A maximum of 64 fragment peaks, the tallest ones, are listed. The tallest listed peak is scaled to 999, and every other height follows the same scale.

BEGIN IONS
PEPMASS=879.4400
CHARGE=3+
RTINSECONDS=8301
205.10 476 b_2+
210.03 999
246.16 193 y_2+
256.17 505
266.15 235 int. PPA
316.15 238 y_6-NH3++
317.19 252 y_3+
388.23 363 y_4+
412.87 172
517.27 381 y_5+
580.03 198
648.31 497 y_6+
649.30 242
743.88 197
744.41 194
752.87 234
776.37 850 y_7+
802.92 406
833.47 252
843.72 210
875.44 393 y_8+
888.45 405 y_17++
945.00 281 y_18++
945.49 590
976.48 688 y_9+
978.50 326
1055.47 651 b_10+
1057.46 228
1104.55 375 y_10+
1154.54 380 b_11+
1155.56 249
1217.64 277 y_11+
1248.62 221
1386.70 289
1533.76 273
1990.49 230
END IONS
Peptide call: GFLDSEVLGDVPPALQTVQMEAAAR plus a sodium ion in place of a proton (+21.982 Da), site not determined
Conf.: 0.90
Source protein: Large ribosomal subunit protein uL4m (LtaPh_1112600, A0A640KBE3) | Position in protein: 382-406 | Organism: Leishmania tarentolae | Precursor neutral mass: 2635.298 Da

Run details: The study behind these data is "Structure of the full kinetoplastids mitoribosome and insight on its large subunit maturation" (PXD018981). The study's record names Leishmania tarentolae and Trypanosoma cruzi cruzi. The enzyme used for digestion was trypsin. The measurements used Q Exactive as the mass spectrometer and HCD for fragmentation.